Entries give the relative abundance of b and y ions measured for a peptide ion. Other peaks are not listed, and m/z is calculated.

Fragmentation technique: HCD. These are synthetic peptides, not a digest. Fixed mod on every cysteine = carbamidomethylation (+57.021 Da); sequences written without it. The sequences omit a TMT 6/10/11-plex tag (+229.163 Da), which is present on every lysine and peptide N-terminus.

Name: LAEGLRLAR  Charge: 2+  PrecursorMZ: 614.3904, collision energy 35
175.119  10000 <y1>; 246.156  900 <y2>; 343.254  6602 <b1>; 359.240  1700 <y3>; 414.291  3101 <b2>;
435.274  3301 <b6²⁺>; 515.341  1200 <y4>; 527.335  3301 <b8²⁺>; 543.334  5000 <b3>; 600.355  2100 <b4>;
685.447  3701 <y6>; 713.440  1500 <b5>; 869.541  1300 <b6>; 885.526  2500 <y8>; 1053.662  4099 <b8>

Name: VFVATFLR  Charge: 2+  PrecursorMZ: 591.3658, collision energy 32
175.119  8799 <y1>; 288.203  600 <y2>; 329.239  5898 <b1>; 435.271  600 <y3>; 476.307  2900 <b2>;
536.319  700 <y4>; 575.375  3401 <b3>; 607.356  2300 <y5>; 646.413  3799 <b4>; 706.425  2300 <y6>;
747.460  6802 <b5>; 853.493  10000 <y7>; 894.529  4500 <b6>; 1007.613  2800 <b7>

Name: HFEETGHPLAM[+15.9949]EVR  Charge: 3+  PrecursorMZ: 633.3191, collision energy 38
175.119  6479 <y1>; 274.187  5557 <y2>; 322.174  1111 <b3²⁺>; 367.229  3889 <b1>; 386.695  1111 <b4²⁺>;
403.230  926 <y3>; 416.223  1852 <y7²⁺>; 437.219  555 <b5²⁺>; 514.298  2037 <b2>; 534.259  3704 <b7²⁺>;
550.265  926 <y4>; 582.785  1296 <b8²⁺>; 621.302  2407 <y5>; 639.327  741 <b9²⁺>; 643.340  3147 <b3>;
674.846  555 <b10²⁺>; 734.387  1111 <y6>; 772.383  3518 <b4>; 831.439  4814 <y7>; 873.430  2778 <b5>;
930.452  10000 <b6>; 1067.511  1482 <b7>